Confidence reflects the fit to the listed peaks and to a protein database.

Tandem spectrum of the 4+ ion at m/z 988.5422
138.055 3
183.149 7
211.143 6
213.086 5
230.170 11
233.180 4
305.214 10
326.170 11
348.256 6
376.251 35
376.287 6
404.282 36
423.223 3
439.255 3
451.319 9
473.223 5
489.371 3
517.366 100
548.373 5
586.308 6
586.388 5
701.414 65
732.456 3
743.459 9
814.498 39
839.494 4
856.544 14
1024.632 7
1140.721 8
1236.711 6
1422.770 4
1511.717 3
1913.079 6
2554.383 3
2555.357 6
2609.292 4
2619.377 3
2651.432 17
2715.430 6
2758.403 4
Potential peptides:
* [+304.2071]-APLDIPIPDPPPK[+304.2071]DDEM[+15.9949]ETDK[+304.2071]QEK[+304.2071]	good, 90%
Chemical formula: C150[13C]28H288N32[15N]8O56S | Calculated mass: 3950.1341 Da | Precursor mass error: +1.4 ppm | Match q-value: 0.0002 | Species: Mus musculus | Order not shown by the fragments: P2-L3, P6-I7, P8-D9, P10-D20, K21-E23
Annotated peaks:
  305.214 cleaved tag
  326.170 internal PLD
  348.256 a1
  376.251 b1
  423.223 internal PIPD
  439.255 internal PLDI
  451.319 y1
  586.388 b3
  701.414 b4
  814.498 b5
  839.494 internal PPPK[+304.2071]D
  1024.632 b7
  1140.721 y4
  1236.711 b9
  2554.383 y14-CH4SO
  2651.432 y15-CH4SO
  2715.430 y15

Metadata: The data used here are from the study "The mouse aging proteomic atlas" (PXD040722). Derived from Mus musculus. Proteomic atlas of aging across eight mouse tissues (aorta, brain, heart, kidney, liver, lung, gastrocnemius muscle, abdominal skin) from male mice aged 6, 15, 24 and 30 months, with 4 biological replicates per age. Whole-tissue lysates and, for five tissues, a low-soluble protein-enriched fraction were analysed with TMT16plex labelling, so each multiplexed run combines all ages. Sample details: strain: C57BL/6J; genotype: wild type; mixed in run: ages 6, 15, 24 and 30 months. Digestion enzyme: trypsin. Note that the instrument was Orbitrap Fusion Lumos.